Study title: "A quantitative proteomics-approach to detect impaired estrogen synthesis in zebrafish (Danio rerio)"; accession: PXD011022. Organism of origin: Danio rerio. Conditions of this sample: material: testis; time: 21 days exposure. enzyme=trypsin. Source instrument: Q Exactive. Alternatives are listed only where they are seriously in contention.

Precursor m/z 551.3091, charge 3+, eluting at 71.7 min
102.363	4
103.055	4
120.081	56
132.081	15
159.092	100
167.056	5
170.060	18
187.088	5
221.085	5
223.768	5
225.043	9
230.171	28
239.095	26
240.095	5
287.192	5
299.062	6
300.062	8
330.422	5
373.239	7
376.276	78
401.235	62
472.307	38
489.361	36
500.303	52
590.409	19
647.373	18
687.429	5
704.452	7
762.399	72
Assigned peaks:
imm(F)	120.081
imm(W)	159.092
tag ion	230.171
b1	287.192
a2	373.239
y1	376.276
b2	401.235
a3	472.307
y2	489.361
b3	500.303
y3	590.409
b4	647.373
y4-NH3	687.429
y4	704.452
b5	762.399
Rank 1: [TMT6plex]-GNVFDWNTIK[TMT6plex]
Est. probability: 0.99
Other contenders: -
Molecular formula: C71[13C]8H120N16[15N]2O20; Monoisotopic mass: 1650.9135 Da; Precursor mass error: -4.9 ppm; Residues whose order the peaks leave open: none